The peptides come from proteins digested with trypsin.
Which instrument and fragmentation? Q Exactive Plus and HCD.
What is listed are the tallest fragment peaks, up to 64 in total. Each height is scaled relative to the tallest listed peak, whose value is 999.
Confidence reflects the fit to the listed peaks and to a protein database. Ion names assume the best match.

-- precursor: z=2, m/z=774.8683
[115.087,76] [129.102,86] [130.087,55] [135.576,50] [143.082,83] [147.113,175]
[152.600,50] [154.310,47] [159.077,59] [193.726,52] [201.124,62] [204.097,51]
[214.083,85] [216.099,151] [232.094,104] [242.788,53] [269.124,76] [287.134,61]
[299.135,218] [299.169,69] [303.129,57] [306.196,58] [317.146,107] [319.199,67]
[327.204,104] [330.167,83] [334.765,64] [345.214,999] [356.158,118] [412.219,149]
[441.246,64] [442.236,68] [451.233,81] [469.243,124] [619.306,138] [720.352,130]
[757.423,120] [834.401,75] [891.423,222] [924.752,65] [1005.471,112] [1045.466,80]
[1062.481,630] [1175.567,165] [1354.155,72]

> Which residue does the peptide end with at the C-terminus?
K = lysine.

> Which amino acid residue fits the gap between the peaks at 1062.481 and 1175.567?
Gap of 113.086 observed, consistent with residue mass 113.084 for leucine or isoleucine (L/I).

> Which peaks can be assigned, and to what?
147.11 [y1] | 319.20 [y3] | 619.31 [y6] | 720.35 [y7] | 834.40 [y8] | 891.42 [y9] | 1005.47 [y10] | 1062.48 [y11] | 1175.57 [y12] | 143.08 [b2] | 287.13 [b4] | 129.10 [y1-H2O] | 130.09 [y1-NH3] | 201.12 [y2-NH3] | 1045.47 [y11-NH3] | 269.12 [b4-H2O] | 356.16 [b5-H2O] | 469.24 [b6-H2O] | 115.09 [a2] | 159.08 [int(AS)] | 214.08 [int(SGS-H2O)] | 216.10 [int(NT)] | 232.09 [int(SGS)] | 303.13 [int(ASGS)]

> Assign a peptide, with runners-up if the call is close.
AASGSLGNGNTGQDTAK
Conf.: very strong